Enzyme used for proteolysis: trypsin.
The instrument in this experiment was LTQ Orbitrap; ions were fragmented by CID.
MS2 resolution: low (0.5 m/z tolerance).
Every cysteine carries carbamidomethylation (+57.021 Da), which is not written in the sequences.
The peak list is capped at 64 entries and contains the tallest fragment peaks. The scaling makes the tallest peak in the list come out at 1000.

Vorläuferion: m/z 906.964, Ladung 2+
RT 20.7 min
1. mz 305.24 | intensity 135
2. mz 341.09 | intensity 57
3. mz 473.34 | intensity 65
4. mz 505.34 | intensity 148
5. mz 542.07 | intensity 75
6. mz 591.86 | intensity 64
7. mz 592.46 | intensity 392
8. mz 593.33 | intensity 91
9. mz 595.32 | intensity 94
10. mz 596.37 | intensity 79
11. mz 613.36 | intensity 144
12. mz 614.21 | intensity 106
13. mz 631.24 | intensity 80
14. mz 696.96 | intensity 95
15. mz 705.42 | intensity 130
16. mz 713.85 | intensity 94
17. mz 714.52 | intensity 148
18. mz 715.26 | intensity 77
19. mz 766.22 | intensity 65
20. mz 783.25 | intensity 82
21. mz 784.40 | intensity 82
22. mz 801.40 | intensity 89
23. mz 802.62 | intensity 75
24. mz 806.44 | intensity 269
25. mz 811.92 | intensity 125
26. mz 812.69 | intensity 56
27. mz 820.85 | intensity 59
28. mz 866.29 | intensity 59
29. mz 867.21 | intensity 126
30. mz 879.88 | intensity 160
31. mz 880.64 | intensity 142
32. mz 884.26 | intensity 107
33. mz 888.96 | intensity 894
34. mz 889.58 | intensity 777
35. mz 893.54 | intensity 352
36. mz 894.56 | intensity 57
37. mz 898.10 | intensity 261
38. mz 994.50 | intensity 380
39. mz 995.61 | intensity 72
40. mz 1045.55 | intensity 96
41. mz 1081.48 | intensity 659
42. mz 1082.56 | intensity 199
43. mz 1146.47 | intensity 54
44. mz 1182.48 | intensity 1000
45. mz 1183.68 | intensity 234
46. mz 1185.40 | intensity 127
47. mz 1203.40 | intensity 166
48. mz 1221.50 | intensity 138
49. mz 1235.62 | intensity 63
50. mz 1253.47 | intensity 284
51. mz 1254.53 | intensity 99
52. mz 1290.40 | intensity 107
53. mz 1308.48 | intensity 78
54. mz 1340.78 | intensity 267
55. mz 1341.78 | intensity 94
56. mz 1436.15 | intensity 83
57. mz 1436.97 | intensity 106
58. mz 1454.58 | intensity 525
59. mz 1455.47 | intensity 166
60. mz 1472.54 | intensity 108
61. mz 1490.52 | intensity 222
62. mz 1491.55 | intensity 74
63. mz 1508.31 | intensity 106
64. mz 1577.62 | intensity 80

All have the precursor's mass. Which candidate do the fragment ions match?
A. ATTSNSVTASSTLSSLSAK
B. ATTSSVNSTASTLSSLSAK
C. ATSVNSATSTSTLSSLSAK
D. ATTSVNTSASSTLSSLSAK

The answer is ATSVNSATSTSTLSSLSAK, option C. The counts of b and y ions that match are 10 for A, 10 for B, 19 for C and 10 for D.

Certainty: 99%
Fragment ions:
- y3, 305.24
- y5, 505.34
- y6, 592.46
- y7, 705.42
- y8, 806.44
- y9, 893.54
- y10, 994.50
- y11, 1081.48
- y12, 1182.48
- y12(2+), 591.86
- y13, 1253.47
- y14, 1340.78
- y15, 1454.58
- y17(2+), 820.85
- b5, 473.34
- b7, 631.24
- b13, 1221.50
- b14, 1308.48
- y13-18, 1235.62
- b4-18, 341.09
- b6-18, 542.07
- b7-18, 613.36
- b8-18, 714.52
- b8-17, 715.26
- b9-18, 801.40
- b17-18, 1577.62
- precursor-18(2+), 898.10
- y6 M+1, 593.33
- y9 M+1, 894.56
- y10 M+1, 995.61
- y11 M+1, 1082.56
- y12 M+1, 1183.68
- y13 M+1, 1254.53
- y14 M+1, 1341.78
- y15 M+1, 1455.47